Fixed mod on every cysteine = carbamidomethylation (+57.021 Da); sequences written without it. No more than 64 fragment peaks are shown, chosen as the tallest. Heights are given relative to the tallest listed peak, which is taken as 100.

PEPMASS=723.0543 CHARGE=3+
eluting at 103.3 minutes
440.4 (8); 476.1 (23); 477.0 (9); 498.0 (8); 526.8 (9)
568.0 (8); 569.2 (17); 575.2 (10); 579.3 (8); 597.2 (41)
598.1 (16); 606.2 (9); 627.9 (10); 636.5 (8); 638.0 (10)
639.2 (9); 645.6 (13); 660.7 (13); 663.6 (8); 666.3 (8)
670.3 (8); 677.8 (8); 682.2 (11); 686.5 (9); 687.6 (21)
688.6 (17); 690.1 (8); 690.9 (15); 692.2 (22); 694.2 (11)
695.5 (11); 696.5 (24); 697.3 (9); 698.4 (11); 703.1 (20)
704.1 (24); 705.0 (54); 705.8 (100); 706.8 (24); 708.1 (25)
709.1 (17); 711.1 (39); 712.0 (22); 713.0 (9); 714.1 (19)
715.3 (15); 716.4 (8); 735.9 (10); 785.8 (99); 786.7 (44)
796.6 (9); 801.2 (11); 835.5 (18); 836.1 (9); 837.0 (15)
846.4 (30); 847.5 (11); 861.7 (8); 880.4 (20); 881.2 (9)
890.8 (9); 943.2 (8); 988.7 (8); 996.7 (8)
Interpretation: VVDALVPLSEMFQYVSTLR
Confidence in the match: probable
Chemical formula: C99H159N23O29S | Precursor mass error: +0.7 ppm | Explained intensity: 22%
Explained peaks:
  476.1 y4
  477.0 y4 iso1
  575.2 y5
  597.2 b6
  598.1 b6 iso1
  785.8 y13^2
  835.5 y14^2
  846.4 b15^2

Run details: The proteins had been digested by trypsin. MS/MS fragmentation: CID. MS2 resolution: low (0.5 m/z tolerance).